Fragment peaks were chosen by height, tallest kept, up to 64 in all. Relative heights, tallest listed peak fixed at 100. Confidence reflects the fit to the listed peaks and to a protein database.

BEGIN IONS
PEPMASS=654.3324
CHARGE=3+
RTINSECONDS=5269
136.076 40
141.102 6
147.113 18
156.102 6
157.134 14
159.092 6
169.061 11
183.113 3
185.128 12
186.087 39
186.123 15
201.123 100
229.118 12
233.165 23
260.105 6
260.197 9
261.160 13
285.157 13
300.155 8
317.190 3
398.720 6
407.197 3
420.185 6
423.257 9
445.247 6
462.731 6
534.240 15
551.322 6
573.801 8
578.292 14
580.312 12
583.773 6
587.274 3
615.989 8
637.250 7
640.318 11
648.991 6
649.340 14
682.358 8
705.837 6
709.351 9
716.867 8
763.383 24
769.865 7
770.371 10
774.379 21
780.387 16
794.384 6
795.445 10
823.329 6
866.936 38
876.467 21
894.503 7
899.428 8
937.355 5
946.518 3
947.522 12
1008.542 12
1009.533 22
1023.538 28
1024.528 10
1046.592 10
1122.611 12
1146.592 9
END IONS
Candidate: DIGKDSQAHDVLMQYLK
Probability: 99%
Next best: none
Mods: none | Chemical formula: C85H137N23O28S | Error: +1.5 ppm | Explained intensity: 52% | Cleavages seen: 13 of 16 | Source protein: 40S ribosomal protein S12 (NEMVEDRAFT_v1g171532, A7SK96) | Neutral mass: 1959.975 Da | Residues whose order the peaks leave open: G3-K4, S6-A8
Marked peaks:
| m/z | ion |
|---|---|
| 147.113 | y1 |
| 260.197 | y2 |
| 423.257 | y3 |
| 551.322 | y4 |
| 682.358 | y5 |
| 795.445 | y6 |
| 894.503 | y7 |
| 1009.533 | y8 |
| 1146.592 | y9 |
| 573.801 | y9^2 |
| 716.867 | y12^2 |
| 774.379 | y13^2 |
| 866.936 | y15^2 |
| 578.292 | y15^3 |
| 615.989 | y16^3 |
| 229.118 | b2 |
| 534.240 | b10^2 |
| 583.773 | b11^2 |
| 640.318 | b12^2 |
| 705.837 | b13^2 |
| 769.865 | b14^2 |
| 899.428 | b16-17^2 |
| 201.123 | a2 |
| 186.123 | int(GK) |
| 260.105 | int(MQ) |
| 136.076 | immonium Y |
| 770.371 | b14^2 M+1 |

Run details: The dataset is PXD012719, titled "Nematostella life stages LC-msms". Sample species: Nematostella vectensis. The peptides result from digestion with trypsin. The measurements used Q Exactive as the mass spectrometer and HCD for fragmentation.